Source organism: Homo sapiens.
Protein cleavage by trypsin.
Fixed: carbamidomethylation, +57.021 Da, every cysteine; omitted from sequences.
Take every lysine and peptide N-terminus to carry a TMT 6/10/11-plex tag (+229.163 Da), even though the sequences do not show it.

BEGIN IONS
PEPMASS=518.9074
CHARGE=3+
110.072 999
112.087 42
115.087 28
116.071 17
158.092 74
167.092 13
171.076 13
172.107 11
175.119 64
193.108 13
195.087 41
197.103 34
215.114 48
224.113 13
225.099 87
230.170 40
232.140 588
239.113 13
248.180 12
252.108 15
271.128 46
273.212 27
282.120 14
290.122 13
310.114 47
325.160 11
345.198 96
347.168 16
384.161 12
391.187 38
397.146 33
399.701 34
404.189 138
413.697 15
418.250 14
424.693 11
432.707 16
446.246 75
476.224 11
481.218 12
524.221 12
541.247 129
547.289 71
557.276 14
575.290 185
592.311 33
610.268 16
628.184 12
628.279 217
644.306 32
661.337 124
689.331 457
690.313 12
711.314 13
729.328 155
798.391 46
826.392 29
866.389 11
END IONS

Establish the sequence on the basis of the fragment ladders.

Precursor m/z 518.9074, charge 3+, neutral mass 1553.700 Da.

y-ion ladder, read starting at the C-terminus, from H2O plus a proton (19.018):
y1 175.119: +156.101 = R
y2 232.140: +57.021 = G
y3 347.168: +115.028 = D
y4 404.189: +57.021 = G
y5 541.247: +137.058 = H
y6 628.279: +87.032 = S
y7 729.328: +101.049 = T
y8 866.389: +137.061 = H
Intact peptide (MH+) less the final y ion: 688.32 = a stretch that the mass alone does not identify

We read the b series from the N-terminus, starting from a proton (1.007):
b1 345.198: +344.191 = D with the terminal +229.16
b2 446.246: +101.048 = T
b3 575.290: +129.044 = E
b4 689.331: +114.041 = N
b5 826.392: +137.061 = H

This spectrum was matched to DTENHTSHGDGR, which has a computed mass of 1553.702 Da.

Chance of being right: 99%
Annotated peaks:
  110.072 immonium H
  112.087 immonium R-NH3
  158.092 y(1)-NH3+
  167.092 int HG-CO
  175.119 y(1)+
  195.087 int HG
  197.103 int SH-CO
  215.114 y(2)-NH3+
  224.113 int NH-CO
  225.099 int SH
  230.170 tag ion
  232.140 y(2)+
  239.113 int HT
  252.108 int NH
  271.128 y(5)++
  282.120 int SHG
  310.114 int HGD
  345.198 b(1)+
  347.168 y(3)+
  397.146 int SHGD
  404.189 y(4)+
  413.697 b(5)++
  418.250 a(2)+
  424.693 y(8)-H2O++
  446.246 b(2)+
  524.221 y(5)-NH3+
  541.247 y(5)+
  547.289 a(3)+
  557.276 b(3)-H2O+
  575.290 b(3)+
  610.268 y(6)-H2O+
  628.279 y(6)+
  661.337 a(4)+
  689.331 b(4)+
  711.314 y(7)-H2O+
  729.328 y(7)+
  798.391 a(5)+
  826.392 b(5)+
  866.389 y(8)+